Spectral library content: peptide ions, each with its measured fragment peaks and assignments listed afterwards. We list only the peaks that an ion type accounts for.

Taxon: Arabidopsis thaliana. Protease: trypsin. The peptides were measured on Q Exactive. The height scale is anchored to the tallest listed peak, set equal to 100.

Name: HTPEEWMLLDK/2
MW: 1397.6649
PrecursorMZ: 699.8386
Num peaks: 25
147.113 15 y1
159.092 18 imm(W)
211.120 17 a2
221.105 4 b2-H2O
227.104 7 internal-PE
239.114 84 b2
262.139 20 y2
356.146 9 internal-PEE
375.224 9 y3
488.307 9 y4
542.229 5 internal-PEEW
619.353 10 y5
673.266 10 internal-PEEWM
690.835 80 precursor-H2O^2
786.349 13 internal-PEEWML
805.442 8 y6
893.357 9 b7-H2O
934.482 4 y7
1006.448 11 b8-H2O
1024.450 6 b8
1119.525 11 b9-H2O
1160.565 100 y9
1234.556 6 b10-H2O
1252.587 5 b10
1261.619 15 y10
Confidence: 99%